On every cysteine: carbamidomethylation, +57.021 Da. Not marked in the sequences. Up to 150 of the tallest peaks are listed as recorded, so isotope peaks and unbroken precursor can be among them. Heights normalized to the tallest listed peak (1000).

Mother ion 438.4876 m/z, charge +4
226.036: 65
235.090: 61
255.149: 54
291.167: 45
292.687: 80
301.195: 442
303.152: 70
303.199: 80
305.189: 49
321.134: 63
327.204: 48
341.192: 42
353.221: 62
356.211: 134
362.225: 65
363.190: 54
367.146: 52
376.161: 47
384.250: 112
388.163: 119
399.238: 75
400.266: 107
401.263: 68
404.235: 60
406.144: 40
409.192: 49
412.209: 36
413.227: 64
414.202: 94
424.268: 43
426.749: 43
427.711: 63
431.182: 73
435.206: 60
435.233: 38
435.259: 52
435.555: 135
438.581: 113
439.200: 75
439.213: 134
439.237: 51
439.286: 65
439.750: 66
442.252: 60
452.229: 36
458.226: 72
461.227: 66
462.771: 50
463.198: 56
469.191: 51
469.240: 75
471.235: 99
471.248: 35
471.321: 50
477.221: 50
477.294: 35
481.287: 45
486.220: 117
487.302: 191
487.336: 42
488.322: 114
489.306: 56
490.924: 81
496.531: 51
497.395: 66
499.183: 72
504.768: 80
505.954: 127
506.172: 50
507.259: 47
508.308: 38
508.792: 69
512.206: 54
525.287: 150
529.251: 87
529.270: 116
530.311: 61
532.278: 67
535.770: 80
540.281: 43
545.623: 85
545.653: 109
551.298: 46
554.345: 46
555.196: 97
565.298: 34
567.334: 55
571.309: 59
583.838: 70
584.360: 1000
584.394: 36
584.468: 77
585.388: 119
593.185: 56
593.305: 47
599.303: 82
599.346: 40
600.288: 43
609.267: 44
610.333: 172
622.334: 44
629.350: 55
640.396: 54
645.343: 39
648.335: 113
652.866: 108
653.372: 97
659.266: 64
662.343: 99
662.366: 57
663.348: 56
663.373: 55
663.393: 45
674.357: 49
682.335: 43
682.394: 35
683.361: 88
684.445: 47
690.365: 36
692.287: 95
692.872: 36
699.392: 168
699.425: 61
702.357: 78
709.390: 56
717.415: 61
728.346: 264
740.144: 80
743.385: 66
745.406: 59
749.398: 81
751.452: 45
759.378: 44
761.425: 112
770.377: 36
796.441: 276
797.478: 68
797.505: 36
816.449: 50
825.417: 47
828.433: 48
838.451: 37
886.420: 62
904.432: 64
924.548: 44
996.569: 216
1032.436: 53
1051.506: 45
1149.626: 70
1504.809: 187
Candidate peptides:
1) VFSNHLEKPDPSKPR	0.99
Elemental formula: C78H123N23O23; Calculated mass: 1749.9162 Da; Precursor mass error: +2.9 ppm; Peptide ends: one end was not made by the enzyme
Peak labels: 584.360 (y5); 796.441 (y7); 487.302 (y4); 1504.809 (y13); 699.392 (y6); 400.266 (y3); 414.202 (b7++); 292.687 (y5++); 583.838 (y10++); 1149.626 (y10-NH3); 709.390 (y12++); 567.334 (y5-NH3); 255.149 (y2-NH3); 462.771 (y8++); 551.298 (y14+++); 924.548 (y8); 341.192 (y6-H2O++); 452.229 (int SNHL)

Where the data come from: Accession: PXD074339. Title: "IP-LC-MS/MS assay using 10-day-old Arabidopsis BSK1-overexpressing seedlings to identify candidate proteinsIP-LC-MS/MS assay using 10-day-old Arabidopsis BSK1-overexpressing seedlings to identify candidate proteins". The origin of the sample is Arabidopsis thaliana. Digestion: trypsin. Fragmentation by CID; spectra measured on timsTOF Pro.